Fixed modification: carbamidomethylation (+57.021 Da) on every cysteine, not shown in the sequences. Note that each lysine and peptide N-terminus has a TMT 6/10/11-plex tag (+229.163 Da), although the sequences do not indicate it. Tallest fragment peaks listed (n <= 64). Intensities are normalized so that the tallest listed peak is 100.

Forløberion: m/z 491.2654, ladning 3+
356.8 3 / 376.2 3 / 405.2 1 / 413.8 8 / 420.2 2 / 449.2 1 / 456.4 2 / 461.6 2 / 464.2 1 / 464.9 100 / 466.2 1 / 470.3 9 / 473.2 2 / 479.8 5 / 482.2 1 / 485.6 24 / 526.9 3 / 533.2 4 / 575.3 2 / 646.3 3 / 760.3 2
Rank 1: GSSNHNLLSASR
Estimated confidence: almost certain, 99%
Precursor mass error: +0.1 ppm
Explained intensity: 34%
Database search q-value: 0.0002
Protein's organism: Mus musculus
Neutral mass: 1470.774 Da
Order not fixed by the main ion series: G1-N4, S9-R12
Peaks accounted for: {"b5++": 356.8, "b6++": 413.8, "y4+": 420.2, "b7++": 470.3, "p-H2O+++": 485.6, "b8++": 526.9, "y5+": 533.2, "b4+": 575.3, "y6+": 646.3, "y7+": 760.3}

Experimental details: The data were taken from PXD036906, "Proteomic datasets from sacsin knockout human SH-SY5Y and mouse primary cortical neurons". The sample was taken from Mus musculus. The protease used was trypsin. Fragmentation technique: CID. MS2 resolution: low (0.5 m/z tolerance).